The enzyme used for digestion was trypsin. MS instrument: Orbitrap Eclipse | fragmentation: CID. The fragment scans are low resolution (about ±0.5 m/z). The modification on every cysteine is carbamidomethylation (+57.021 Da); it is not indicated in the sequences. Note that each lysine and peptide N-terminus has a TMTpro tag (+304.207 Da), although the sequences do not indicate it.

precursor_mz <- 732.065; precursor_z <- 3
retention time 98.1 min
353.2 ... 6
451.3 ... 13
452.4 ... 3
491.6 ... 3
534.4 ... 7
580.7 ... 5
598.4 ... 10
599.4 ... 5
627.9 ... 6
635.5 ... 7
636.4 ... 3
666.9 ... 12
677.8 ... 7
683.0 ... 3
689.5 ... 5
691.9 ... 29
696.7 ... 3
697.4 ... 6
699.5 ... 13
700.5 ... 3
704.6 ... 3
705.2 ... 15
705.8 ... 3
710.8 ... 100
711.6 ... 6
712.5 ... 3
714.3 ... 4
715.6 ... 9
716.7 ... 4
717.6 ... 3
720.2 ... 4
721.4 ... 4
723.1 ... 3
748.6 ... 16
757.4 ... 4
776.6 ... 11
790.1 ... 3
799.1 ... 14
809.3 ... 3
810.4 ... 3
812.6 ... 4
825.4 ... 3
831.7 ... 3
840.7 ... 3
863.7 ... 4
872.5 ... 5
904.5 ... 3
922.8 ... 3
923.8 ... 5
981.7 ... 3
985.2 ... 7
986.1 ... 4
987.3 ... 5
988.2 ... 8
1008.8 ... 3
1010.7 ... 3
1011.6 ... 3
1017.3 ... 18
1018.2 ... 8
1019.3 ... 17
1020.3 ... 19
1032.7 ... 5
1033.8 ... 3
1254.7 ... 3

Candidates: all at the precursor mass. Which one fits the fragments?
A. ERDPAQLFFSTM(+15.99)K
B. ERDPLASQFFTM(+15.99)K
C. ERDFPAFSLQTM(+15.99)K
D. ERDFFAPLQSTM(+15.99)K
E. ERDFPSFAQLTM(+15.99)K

E, sequence ERDFPSFAQLTM(+15.99)K.

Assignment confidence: 99%
Assignments:
- 451.3: y1
- 598.4: y2
- 699.5: y3
- 812.6: y4
- 1011.6: y6
- 1254.7: b8
- 627.9: b8++
- 691.9: b9++
- 748.6: b10++
- 799.1: b11++
- 452.4: y1 iso1
- 599.4: y2 iso1
- 700.5: y3 iso1